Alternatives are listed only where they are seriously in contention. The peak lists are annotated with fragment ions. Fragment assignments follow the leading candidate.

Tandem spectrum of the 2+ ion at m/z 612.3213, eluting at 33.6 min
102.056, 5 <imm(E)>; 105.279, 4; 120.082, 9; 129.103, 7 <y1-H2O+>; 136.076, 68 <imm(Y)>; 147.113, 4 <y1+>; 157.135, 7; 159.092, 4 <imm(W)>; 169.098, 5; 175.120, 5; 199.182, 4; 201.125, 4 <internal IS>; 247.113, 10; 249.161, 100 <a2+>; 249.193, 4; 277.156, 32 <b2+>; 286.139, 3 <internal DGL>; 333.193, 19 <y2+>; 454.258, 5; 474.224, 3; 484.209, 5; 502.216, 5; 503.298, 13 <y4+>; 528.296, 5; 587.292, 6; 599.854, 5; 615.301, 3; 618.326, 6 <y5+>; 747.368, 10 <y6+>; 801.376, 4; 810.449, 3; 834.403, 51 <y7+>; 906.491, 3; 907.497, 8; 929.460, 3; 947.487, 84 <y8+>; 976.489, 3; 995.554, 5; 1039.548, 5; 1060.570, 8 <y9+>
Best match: YIISEDGLWK
Match confidence: 0.99
Chemical formula: C58H86N12O17; Monoisotopic mass: 1222.6234 Da; Error: +3.8 ppm; Intensity explained: 78%; Bonds covered: 8 of 9; Protein match: Repressor LexA (SAMN02745219_02861, A0A1M6KEX5); Protein positions: 173-182; Measured neutral mass: 1222.628 Da

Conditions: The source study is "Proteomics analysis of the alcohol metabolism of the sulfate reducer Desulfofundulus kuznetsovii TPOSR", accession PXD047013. Sample origin: Desulfofundulus sp. TPOSR. The sample: strain: TPOSR (DSM 110707); genome: GCF_011393055.1; material: cells; treatment: lactate (20 mM) as electron donor; time: mid-exponential phase. Digestion protease: trypsin. The instrument in this experiment was Orbitrap Exploris 480; ions were fragmented by HCD.